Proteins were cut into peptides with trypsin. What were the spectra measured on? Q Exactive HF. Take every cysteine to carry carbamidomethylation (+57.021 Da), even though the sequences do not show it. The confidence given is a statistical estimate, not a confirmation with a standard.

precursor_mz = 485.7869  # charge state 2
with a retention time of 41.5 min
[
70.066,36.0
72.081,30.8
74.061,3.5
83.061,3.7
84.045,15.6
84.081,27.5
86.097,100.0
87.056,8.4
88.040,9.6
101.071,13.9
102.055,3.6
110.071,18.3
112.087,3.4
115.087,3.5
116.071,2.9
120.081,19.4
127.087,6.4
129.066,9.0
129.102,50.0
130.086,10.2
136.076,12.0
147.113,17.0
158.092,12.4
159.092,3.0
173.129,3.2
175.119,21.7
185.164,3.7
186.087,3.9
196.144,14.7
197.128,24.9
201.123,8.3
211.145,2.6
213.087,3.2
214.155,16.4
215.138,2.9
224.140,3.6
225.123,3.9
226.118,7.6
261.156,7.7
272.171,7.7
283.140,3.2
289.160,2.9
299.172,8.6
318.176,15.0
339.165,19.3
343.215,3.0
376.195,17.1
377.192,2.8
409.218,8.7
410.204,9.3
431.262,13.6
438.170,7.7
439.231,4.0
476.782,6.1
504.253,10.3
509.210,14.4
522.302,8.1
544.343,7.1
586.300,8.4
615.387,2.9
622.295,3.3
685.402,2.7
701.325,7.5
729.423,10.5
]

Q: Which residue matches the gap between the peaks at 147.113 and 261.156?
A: The gap amounts to 114.043; the matching residue is asparagine (N) at residue mass 114.043.

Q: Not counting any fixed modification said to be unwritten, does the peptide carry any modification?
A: No reportable modification.

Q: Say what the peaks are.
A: {"147.113": "y1 +K", "261.156": "y2 +N", "318.176": "y3 +G", "431.262": "y4 +L", "544.343": "y5 +L", "615.387": "y6 +A", "729.423": "y7 +N", "129.102": "y1-H2O", "130.086": "y1-NH3", "224.140": "b2-H2O", "225.123": "b2-NH3", "339.165": "b3-NH3", "409.218": "b4-H2O", "410.204": "b4-NH3", "522.302": "b5-H2O", "101.071": "a1", "214.155": "a2", "476.782": "p-H2O 2+", "299.172": "int. INA", "84.045": "Imm-Q-NH3", "84.081": "Imm-K-NH3", "86.097": "Imm-L/I", "87.056": "Imm-N"}

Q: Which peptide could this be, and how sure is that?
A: QINALLGNK, probability 0.99
Likely also present: DAHNALVDIQSGGR, 3+, precursor 484.91. Ions: y1 175.119, y3 289.160, y4 376.195, b4 438.170, y5 504.253, b5 509.210, b6 622.295